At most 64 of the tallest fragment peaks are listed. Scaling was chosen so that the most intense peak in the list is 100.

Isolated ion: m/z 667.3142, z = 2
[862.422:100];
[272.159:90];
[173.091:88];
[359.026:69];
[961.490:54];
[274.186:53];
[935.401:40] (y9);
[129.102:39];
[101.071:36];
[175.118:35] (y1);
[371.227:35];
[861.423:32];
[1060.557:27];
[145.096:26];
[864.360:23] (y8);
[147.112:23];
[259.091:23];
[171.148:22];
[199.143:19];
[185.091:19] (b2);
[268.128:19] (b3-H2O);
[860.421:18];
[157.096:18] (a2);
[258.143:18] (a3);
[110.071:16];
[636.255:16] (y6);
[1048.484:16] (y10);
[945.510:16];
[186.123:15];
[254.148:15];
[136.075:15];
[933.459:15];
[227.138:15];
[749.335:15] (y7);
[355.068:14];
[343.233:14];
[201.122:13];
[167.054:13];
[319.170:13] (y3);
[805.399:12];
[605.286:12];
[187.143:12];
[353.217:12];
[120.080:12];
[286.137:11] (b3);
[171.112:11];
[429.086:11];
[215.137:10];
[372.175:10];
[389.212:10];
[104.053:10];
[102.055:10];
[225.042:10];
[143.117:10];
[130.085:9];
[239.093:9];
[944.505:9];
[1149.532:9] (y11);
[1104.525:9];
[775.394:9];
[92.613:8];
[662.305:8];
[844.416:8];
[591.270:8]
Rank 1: SPTLADLSDDSGR
Estimated confidence: 99%
Alternative assignments: n/a
PTMs: none
Precursor error: -1.4 ppm
Backbone bonds with an ion: 8 of 12
Protein: Dedicator of cytokinesis 8 (DOCK8, A0A671TUV6)
Protein positions: 144-156
Organism: Sparus aurata
Measured neutral mass: 1332.614 Da
Residues the ladder does not order: S1-P2, S8-D10, S11-G12

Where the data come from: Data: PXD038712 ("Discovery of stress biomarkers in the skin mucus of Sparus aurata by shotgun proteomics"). The sample was obtained from Sparus aurata. Recorded for this sample: material: skin mucus; treatment: repeated net-handling. Digest: trypsin. The measurements were made on Q Exactive.